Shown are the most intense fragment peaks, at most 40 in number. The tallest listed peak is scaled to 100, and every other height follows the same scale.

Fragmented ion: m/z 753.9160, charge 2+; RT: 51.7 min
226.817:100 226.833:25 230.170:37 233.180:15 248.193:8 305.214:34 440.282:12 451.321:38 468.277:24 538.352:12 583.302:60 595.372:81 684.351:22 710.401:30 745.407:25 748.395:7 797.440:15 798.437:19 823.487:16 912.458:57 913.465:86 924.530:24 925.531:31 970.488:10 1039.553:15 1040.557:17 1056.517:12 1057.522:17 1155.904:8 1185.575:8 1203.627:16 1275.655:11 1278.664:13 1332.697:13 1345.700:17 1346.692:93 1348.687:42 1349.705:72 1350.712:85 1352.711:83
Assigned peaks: y1 = 451.321 | y2 = 538.352 | y3 = 595.372 | y4 = 710.401 | y5 = 823.487 | y6 = 924.530 | y7 = 1039.553 | b1 = 468.277 | b2 = 583.302 | b3 = 684.351 | b4 = 797.440 | b5 = 912.458 | b7 = 1056.517 | a1 = 440.282 | precursor-NH3 2+ = 745.407 | intact tag = 305.214 | y7 M+1 = 1040.557
Peptide call: (+304.21)-YDTLDGSK(+304.21)
Assignment confidence: very high
Mods: a TMTpro tag on the N-terminus and a TMTpro tag on K8
Formula: C54[13C]14H109N11[15N]4O22
Theoretical neutral mass: 1505.8223 Da
Explained intensity: 38%
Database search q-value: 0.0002
Protein: Iron-sulfur cluster-binding protein (Bd2614, Q6MK02)
Species: Bdellovibrio bacteriovorus
Precursor neutral mass: 1505.817 Da
Order taken from the database: none

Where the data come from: Organism of origin: Bdellovibrio bacteriovorus HD100. Sample conditions: strain: HD100 and K-12 MG1655; material: cell pellet; genotype: wild type; medium: Ca/HEPES buffer. The protein sample was treated with trypsin for digestion. Instrument of acquisition: Orbitrap Fusion Lumos.